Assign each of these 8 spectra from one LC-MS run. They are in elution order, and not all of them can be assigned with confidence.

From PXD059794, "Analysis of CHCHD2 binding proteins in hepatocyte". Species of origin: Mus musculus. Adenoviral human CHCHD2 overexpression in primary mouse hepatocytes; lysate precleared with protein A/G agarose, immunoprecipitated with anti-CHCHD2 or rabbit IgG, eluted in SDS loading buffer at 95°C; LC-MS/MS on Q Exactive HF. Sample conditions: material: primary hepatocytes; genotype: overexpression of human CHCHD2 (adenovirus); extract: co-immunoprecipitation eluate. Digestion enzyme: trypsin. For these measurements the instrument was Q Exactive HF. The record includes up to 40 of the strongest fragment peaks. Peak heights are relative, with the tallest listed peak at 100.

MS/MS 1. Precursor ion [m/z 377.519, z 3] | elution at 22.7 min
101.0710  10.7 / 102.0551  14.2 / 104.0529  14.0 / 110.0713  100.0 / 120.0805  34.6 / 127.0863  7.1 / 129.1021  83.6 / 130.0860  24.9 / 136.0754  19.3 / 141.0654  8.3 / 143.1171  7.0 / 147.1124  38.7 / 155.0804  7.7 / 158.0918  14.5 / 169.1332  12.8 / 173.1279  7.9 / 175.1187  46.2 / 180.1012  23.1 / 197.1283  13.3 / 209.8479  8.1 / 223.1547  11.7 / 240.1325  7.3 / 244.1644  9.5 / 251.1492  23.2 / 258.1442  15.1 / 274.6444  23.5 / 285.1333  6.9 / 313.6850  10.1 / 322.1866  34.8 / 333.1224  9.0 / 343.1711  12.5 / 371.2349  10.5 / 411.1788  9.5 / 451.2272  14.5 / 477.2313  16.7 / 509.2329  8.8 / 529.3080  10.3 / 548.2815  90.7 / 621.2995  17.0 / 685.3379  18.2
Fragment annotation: 104.0529 (M immonium) | 110.0713 (H immonium) | 158.0918 (y(1)-NH3) | 175.1187 (y(1)) | 197.1283 (b(2)-CH4SO) | 371.2349 (y(3)) | 477.2313 (y(8)-CH4SO(2+)) | 509.2329 (y(8)(2+))
Peptide candidates: {"LM(ox)NM(ox)HTPVR": "50%", "KAAADDGEEPK": "5%", "anything else": "45%"}

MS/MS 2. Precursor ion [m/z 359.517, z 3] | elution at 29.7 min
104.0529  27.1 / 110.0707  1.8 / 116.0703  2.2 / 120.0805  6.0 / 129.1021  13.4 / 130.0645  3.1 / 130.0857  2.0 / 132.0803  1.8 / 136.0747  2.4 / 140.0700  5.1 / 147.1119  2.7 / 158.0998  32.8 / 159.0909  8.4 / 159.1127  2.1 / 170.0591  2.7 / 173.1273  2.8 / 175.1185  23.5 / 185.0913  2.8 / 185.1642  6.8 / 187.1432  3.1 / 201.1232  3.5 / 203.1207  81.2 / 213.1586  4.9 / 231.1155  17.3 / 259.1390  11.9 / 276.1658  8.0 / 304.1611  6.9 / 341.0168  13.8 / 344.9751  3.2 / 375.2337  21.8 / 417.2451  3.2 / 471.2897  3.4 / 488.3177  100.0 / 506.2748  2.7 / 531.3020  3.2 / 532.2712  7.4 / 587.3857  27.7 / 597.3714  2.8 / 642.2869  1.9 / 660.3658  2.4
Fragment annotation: 159.0909 (W immonium) | 175.1185 (y(1)) | 304.1611 (y(2)) | 417.2451 (y(3)) | 532.2712 (y(4)) | 642.2869 (b(5)-H2O) | 660.3658 (y(5))
Peptide candidates: {"ETWKDIER": "90%"}

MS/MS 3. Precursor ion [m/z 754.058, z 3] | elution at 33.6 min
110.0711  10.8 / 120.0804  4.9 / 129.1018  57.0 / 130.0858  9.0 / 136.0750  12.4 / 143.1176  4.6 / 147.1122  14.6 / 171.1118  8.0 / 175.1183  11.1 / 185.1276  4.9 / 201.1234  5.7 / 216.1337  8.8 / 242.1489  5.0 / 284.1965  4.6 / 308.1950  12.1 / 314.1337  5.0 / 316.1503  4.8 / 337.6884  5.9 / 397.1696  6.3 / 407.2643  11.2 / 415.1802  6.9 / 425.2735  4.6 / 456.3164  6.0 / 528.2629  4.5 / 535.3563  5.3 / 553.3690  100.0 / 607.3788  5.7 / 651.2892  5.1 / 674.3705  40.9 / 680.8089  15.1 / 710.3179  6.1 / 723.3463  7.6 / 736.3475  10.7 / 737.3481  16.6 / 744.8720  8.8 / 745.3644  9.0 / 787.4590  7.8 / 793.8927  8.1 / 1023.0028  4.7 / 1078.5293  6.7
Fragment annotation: 110.0711 (H immonium) | 129.1018 (y(1)-H2O) | 130.0858 (y(1)-NH3) | 136.0750 (Y immonium) | 147.1122 (y(1)) | 216.1337 (b(2)) | 314.1337 (int. PTD) | 316.1503 (int. SDI) | 337.6884 (y(6)(2+)) | 415.1802 (int. PTDT) | 425.2735 (int. IIPT) | 528.2629 (int. PTDTI) | 674.3705 (y(6)) | 680.8089 (b(12)(2+)) | 737.3481 (b(13)(2+)) | 787.4590 (y(7)) | 793.8927 (b(14)(2+)) | 1023.0028 (y(18)(2+))
Peptide candidates: {"SKKDYLHGDNSDIIPTDTIK": "90%"}

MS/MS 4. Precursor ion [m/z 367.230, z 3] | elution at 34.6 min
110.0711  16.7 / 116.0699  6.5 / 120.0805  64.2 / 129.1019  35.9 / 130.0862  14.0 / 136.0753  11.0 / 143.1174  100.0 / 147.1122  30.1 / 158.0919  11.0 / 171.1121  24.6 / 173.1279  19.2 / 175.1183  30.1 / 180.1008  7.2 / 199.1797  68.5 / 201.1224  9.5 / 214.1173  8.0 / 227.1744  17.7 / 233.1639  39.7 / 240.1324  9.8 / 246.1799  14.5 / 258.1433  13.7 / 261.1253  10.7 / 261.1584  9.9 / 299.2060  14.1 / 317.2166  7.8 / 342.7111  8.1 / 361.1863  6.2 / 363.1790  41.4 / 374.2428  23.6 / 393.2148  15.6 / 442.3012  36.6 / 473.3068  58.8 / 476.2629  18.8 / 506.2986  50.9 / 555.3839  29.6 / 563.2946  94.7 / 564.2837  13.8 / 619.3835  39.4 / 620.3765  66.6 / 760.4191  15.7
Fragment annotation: 129.1019 (y(1)-H2O) | 130.0862 (y(1)-NH3) | 147.1122 (y(1)) | 199.1797 (a(2)) | 227.1744 (b(2)) | 258.1433 (y(2)-NH3) | 760.4191 (y(6))
Peptide candidates: {"IILDELKQK": "90%"}

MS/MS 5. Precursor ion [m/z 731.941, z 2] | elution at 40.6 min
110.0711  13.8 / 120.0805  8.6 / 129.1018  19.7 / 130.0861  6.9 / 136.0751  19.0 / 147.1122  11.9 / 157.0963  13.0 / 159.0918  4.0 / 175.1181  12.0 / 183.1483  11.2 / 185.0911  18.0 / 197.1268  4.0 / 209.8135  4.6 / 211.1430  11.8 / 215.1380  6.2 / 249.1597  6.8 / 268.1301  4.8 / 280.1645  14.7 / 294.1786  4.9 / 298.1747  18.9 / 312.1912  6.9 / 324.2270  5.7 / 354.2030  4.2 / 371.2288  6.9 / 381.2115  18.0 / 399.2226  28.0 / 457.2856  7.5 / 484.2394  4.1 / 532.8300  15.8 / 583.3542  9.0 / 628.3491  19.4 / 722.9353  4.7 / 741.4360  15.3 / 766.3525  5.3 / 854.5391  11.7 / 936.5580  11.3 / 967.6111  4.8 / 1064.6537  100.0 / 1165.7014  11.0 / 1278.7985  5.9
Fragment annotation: 129.1018 (y(1)-H2O) | 130.0861 (y(1)-NH3) | 147.1122 (y(1)) | 157.0963 (a(2)) | 183.1483 (int. PL-CO) | 185.0911 (b(2)) | 197.1268 (int. LT-H2O) | 211.1430 (int. PL) | 215.1380 (int. LT) | 280.1645 (b(3)-H2O) | 294.1786 (int. PLT-H2O) | 298.1747 (b(3)) | 312.1912 (int. PLT) | 324.2270 (int. PIL) | 371.2288 (a(4)) | 381.2115 (b(4)-H2O) | 399.2226 (b(4)) | 457.2856 (y(4)) | 532.8300 (y(10)(2+)) | 583.3542 (y(11)(2+)) | 628.3491 (y(6)) | 722.9353 (p-H2O(2+)) | 741.4360 (y(7)) | 967.6111 (y(9)) | 1064.6537 (y(10)) | 1165.7014 (y(11))
Peptide candidates: {"SPLTPILLGNPGRK": "99%"}

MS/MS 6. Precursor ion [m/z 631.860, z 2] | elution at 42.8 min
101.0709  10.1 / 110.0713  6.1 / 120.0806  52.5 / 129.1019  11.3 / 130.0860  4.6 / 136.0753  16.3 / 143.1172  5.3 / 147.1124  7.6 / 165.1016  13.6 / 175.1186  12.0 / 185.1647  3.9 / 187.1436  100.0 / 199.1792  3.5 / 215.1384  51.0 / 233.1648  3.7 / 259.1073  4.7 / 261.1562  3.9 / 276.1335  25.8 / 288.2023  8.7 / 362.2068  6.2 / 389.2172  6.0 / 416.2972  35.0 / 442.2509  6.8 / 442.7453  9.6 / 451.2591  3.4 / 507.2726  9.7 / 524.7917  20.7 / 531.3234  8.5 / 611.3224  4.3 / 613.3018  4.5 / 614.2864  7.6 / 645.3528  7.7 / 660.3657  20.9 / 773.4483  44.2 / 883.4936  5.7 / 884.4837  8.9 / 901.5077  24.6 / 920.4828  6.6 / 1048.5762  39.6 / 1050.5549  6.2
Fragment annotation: 101.0709 (Q immonium) | 120.0806 (F immonium) | 129.1019 (y(1)-H2O) | 130.0860 (y(1)-NH3) | 147.1124 (y(1)) | 187.1436 (a(2)) | 215.1384 (b(2)) | 276.1335 (int. FQ) | 362.2068 (b(3)) | 389.2172 (int. LFQ) | 416.2972 (y(3)) | 442.2509 (y(7)-H2O(2+)) | 442.7453 (y(7)-NH3(2+)) | 451.2591 (y(7)(2+)) | 524.7917 (y(8)(2+)) | 531.3234 (y(4)) | 660.3657 (y(5)) | 773.4483 (y(6)) | 883.4936 (y(7)-H2O) | 884.4837 (y(7)-NH3) | 901.5077 (y(7)) | 1048.5762 (y(8))
Peptide candidates: {"TLFQLEDLRK": "99%"}

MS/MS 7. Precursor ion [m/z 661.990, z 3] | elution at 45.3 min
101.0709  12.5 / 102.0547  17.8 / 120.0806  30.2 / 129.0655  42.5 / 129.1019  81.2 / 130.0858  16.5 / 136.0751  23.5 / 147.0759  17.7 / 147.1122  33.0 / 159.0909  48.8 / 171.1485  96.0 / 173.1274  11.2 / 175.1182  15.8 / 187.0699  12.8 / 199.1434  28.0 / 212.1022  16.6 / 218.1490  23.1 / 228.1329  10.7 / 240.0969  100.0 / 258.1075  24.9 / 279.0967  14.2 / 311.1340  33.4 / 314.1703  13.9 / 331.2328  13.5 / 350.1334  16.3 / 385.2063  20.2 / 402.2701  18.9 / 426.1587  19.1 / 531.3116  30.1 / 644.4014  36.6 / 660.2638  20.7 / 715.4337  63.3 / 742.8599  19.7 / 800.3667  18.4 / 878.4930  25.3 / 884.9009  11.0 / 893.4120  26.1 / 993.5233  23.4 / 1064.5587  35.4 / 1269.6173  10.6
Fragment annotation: 101.0709 (Q immonium) | 102.0547 (E immonium) | 120.0806 (F immonium) | 129.1019 (y(1)-H2O) | 130.0858 (y(1)-NH3) | 136.0751 (Y immonium) | 147.1122 (y(1)) | 159.0909 (W immonium) | 171.1485 (a(2)) | 199.1434 (b(2)) | 742.8599 (y(12)(2+)) | 800.3667 (y(13)(2+)) | 884.9009 (y(14)-NH3(2+)) | 893.4120 (y(14)(2+)) | 1269.6173 (y(10))
Peptide candidates: {"VVWDSQAAEHFFEYKK": "90%"}

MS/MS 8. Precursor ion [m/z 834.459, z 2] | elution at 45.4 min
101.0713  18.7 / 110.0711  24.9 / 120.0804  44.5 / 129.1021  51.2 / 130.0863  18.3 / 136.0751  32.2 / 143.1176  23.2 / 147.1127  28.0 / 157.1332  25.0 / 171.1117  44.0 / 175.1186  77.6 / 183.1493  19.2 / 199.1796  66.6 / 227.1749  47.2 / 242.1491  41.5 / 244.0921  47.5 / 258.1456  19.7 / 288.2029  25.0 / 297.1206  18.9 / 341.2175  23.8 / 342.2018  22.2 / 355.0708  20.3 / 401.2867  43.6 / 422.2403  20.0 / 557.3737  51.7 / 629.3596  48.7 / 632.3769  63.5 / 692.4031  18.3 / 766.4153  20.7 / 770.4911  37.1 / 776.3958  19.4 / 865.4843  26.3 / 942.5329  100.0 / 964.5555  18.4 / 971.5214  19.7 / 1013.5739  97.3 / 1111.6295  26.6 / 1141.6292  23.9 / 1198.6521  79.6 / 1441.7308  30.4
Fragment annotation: 120.0804 (F immonium) | 129.1021 (y(1)-H2O) | 130.0863 (y(1)-NH3) | 136.0751 (Y immonium) | 147.1127 (y(1)) | 157.1332 (a(2)) | 242.1491 (b(3)) | 971.5214 (y(8))
Peptide candidates: {"ALGLNEVDYKFGLTK": "60%", "anything else": "40%"}